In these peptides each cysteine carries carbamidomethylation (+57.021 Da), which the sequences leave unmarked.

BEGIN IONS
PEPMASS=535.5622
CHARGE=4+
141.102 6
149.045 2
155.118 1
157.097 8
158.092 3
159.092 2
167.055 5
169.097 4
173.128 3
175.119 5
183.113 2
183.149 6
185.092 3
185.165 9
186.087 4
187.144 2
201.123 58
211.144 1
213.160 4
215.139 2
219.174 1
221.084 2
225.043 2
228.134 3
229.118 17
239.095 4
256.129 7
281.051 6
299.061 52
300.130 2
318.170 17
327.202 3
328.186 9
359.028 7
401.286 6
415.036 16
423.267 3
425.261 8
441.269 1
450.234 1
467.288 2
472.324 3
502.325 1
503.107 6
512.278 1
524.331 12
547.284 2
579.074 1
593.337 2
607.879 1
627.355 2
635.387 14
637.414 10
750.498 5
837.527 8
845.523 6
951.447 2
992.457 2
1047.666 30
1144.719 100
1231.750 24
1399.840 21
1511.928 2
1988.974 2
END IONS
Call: DIVINANPASPPLSLLVLHR
Probability: 0.99
Other contenders: none found
PTMs: none; Formula: C97H163N27O27; Mass error: -0.7 ppm; Intensity explained: 67%; Protein match: Aminoacyl tRNA synthase complex-interacting multifunctional protein 2 (Aimp2, Q8R010); Species: Mus musculus; Neutral mass: 2138.220 Da
Peak annotations:
internal PA-CO	141.102
internal SP-CO	157.097
y1-NH3+	158.092
internal PA	169.097
y1+	175.119
internal PL-CO	183.149
internal SP	185.092
internal IV-CO	185.165
internal NA	186.087
a2+	201.123
internal PL	211.144
internal IV	213.160
internal IN	228.134
b2+	229.118
internal PAS	256.129
internal NAN	300.130
internal VIN	327.202
b3+	328.186
y3+	425.261
b4+	441.269
internal PASPP	450.234
y13+++	467.288
y4+	524.331
y5+	637.414
y6+	750.498
y7+	837.527
y9+	1047.666
y10+	1144.719
y11+	1231.750
y13+	1399.840

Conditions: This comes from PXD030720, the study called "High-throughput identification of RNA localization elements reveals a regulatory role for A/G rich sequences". The sample comes from Mus musculus. Sample details: material: RNA pull-down eluate from differentiated neuronal cell lysate; extract: desthiobiotinylated RNA affinity purification. The protease used was trypsin. Instrument | Q Exactive HF. These are deconvoluted peaks, so an ion of higher charge, the precursor included, can appear at its 1+ m/z.